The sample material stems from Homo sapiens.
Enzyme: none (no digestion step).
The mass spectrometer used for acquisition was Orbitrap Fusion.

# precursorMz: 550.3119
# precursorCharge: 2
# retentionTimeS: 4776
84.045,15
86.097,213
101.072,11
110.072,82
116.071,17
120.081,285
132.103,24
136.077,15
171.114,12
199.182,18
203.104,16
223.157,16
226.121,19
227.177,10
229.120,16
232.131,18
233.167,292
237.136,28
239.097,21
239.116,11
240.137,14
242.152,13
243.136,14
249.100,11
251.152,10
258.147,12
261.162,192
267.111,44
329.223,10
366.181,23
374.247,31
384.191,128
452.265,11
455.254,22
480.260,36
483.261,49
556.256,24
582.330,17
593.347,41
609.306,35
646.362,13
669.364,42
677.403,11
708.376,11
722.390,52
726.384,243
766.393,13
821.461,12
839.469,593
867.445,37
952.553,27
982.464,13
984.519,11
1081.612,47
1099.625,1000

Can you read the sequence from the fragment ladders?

The precursor's neutral mass is 1098.609 Da, given m/z 550.3119 and charge 2+.

y series, C-terminal residue first, counted from water plus a proton (19.018):
y 384.191: +365.173 = an unassigned stretch
y 483.261: +99.070 = V
y 582.330: +99.069 = V
y 669.364: +87.034 = S
y 726.384: +57.020 = G
y 839.469: +113.085 = L/I
y 952.553: +113.084 = L/I
Subtract the last y ion from the whole peptide (MH+): 147.06 = F

b series, N-terminal residue first, counted from a proton (1.007):
b2 261.162: +260.155 = a gap (could be F + L/I, in either order)
b3 374.247: +113.085 = L/I

So far the sequence reads FLLGSVV[365.173], with masses in place of the unread parts. I and L are not distinguished.

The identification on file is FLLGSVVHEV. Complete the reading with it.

365.173: HEV, 365.170 by calculation
Peptide mass: 1098.607 Da (calculated).

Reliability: very high, 99%
Assigned peaks: 84.045 E-H2O immonium; 86.097 L/I immonium; 110.072 H immonium; 120.081 F immonium; 171.114 internal LG; 199.182 internal LL-CO; 227.177 internal LL; 229.120 y2-H2O; 233.167 a2; 237.136 internal VH; 239.116 internal HE-CO; 240.137 internal LGS-H2O; 249.100 internal HE-H2O; 258.147 internal LGS; 261.162 b2; 267.111 internal HE; 366.181 y3-H2O; 374.247 b3; 384.191 y3; 483.261 y4; 582.330 y5; 669.364 y6; 708.376 y7-H2O; 726.384 y7; 821.461 y8-H2O; 839.469 y8; 952.553 y9; 1099.625 precursor